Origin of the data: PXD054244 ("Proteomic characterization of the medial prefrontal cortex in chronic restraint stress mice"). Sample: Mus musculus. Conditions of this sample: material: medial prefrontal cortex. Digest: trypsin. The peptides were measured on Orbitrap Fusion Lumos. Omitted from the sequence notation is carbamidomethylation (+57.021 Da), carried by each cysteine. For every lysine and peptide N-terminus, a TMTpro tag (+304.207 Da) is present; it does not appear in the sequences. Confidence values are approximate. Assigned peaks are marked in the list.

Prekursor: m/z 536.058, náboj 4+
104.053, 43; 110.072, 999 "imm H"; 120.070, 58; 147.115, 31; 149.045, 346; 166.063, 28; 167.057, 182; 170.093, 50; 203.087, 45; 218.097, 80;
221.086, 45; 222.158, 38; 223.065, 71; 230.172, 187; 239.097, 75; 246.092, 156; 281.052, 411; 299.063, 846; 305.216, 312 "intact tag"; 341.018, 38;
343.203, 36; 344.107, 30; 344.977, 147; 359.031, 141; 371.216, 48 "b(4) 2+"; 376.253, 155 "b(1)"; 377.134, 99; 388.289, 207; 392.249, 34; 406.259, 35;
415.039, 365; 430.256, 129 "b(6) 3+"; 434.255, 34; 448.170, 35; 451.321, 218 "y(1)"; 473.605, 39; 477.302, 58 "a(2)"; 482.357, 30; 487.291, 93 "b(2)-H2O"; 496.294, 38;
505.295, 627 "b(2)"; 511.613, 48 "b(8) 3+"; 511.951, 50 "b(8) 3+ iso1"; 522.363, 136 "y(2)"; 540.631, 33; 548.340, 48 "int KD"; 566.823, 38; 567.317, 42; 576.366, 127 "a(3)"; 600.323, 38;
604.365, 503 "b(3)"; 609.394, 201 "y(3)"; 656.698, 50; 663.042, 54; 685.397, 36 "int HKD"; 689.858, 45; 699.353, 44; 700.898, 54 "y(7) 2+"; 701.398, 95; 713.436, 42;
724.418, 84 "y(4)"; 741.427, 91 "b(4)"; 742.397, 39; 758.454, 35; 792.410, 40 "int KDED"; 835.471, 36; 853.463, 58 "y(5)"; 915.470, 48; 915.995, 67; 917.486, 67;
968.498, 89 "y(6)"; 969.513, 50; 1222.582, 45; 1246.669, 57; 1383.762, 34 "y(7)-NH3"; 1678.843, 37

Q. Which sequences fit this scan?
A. AEVHKDEDSAK [0.99]

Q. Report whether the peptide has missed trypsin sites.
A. The count is 1, after K5.